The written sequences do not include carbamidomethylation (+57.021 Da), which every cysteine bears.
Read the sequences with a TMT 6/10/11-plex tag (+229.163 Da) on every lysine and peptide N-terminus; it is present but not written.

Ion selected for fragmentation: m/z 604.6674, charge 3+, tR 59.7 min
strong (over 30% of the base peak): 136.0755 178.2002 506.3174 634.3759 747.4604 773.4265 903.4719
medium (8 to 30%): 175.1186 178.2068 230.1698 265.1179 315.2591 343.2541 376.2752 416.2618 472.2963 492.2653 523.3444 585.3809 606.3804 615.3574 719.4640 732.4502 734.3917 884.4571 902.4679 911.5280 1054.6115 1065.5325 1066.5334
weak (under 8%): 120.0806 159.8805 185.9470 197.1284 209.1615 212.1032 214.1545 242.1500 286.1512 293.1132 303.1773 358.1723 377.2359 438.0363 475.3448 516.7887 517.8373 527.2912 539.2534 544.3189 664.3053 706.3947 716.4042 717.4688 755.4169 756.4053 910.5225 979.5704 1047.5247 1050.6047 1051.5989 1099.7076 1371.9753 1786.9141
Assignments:
175.1186,y1
303.1773,y2
416.2618,y3
544.3189,y4
615.3574,y5
716.4042,y6
773.4265,y7
902.4679,y8
1065.5325,y9
343.2541,b1
506.3174,b2
634.3759,b3
747.4604,b4
910.5225,b5
286.1512,y2-NH3
527.2912,y4-NH3
755.4169,y7-H2O
756.4053,y7-NH3
884.4571,y8-H2O
1047.5247,y9-H2O
315.2591,a1
606.3804,a3
719.4640,a4
214.1545,int QI-CO
242.1500,int QI
265.1179,int YE-CO
293.1132,int YE
358.1723,int GTAQ
136.0755,Imm-Y
230.1698,cleaved tag
Likeliest peptide: IYQIYEGTAQIQR (99%)
Formula: C79[13C]4H131N20[15N]O24
Mass error: +1.3 ppm
Intensity explained: 63%
Backbone bonds with an ion: 12 of 12
Protein match: Medium-chain specific acyl-CoA dehydrogenase, mitochondrial (Acadm, P45952)
Residues: 396-408
Species: Mus musculus
Measured neutral mass: 1810.980 Da
Order not fixed by the main ion series: none

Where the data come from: This sample is of Mus musculus origin. Digestion: trypsin. How were the spectra acquired? On Orbitrap Fusion Lumos, using HCD.